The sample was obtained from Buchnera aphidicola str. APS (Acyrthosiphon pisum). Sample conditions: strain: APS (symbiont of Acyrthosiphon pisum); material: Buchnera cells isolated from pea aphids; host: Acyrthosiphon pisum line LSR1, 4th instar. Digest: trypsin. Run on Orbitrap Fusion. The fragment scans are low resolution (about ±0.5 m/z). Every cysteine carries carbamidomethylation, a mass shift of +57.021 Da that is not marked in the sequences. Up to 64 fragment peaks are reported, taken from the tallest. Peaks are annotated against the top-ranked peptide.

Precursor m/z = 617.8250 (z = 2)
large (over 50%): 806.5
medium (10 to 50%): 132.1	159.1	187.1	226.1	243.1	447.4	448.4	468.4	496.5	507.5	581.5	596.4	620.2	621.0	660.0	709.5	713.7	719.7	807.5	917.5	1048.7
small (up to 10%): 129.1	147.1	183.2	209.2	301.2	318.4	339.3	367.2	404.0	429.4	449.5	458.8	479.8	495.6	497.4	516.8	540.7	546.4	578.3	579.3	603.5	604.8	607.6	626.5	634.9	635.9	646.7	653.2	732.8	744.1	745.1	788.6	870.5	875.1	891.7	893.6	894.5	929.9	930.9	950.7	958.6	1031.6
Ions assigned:
y1 +K	147.1
y3 +GY	367.2
y4 +T	468.4
y5 +Q	596.4
y6 +I	709.5
y7 +P	806.5
y7^2+	404.0
y9 +NQ	1048.7
b2 +SV	187.1
b3 +N	301.2
b4 +Q	429.4
y1-18	129.1
y5-18	578.3
y5-17	579.3
y7-18	788.6
y8-17	917.5
y9-17	1031.6
a2	159.1
y7 isotope	807.5
ID: SVNQPIQTGYK
Match confidence: secure, 99%
Modified residues: none; Protein: ATP synthase subunit alpha (atpA, P57122); Order taken from the database: S1-V2, G9-Y10